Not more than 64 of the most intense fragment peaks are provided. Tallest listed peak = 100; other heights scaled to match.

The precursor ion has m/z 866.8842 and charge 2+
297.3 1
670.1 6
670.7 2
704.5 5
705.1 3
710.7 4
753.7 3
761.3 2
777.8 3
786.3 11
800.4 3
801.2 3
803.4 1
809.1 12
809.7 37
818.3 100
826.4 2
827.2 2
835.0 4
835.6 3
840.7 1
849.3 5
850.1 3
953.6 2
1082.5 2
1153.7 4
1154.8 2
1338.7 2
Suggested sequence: NLS(ph)GKAETM(ox)STNVER, 99%
Modifications: phosphorylation on S3 and oxidation on M9 | Bonds covered: 5 of 14 | Protein match: Protein HLB1 (HLB1, Q9FHY8) | Position in protein: 477-491 | Organism: Arabidopsis thaliana | Precursor neutral mass: 1731.754 Da
Annotation:
297.3: b3-H3PO4+
670.1: y12++
704.5: y13-H3PO4++
753.7: y13++
761.3: y14-H3PO4++
801.2: y14-H2O++
809.7: y14++
818.3: precursor-H3PO4++
1082.5: y9+
1153.7: y10+
1154.8: y10+ isotope
1338.7: y12+

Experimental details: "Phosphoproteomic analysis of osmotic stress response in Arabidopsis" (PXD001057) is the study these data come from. The sample comes from Arabidopsis thaliana. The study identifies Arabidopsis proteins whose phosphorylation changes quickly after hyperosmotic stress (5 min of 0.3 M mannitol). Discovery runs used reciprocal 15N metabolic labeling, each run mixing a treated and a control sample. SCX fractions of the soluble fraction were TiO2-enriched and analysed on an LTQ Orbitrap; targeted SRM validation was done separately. Conditions of this sample: strain: Columbia-0; genotype: wild type; time: 10 d growth, 5 min treatment; medium: modified Murashige and Skoog liquid medium with 1% sucrose; extract: soluble fraction, phosphopeptides enriched by TiO2; fraction: SCX fraction 8. Mass spectrometer: LTQ Orbitrap. Fragment m/z values are accurate only to about 0.5.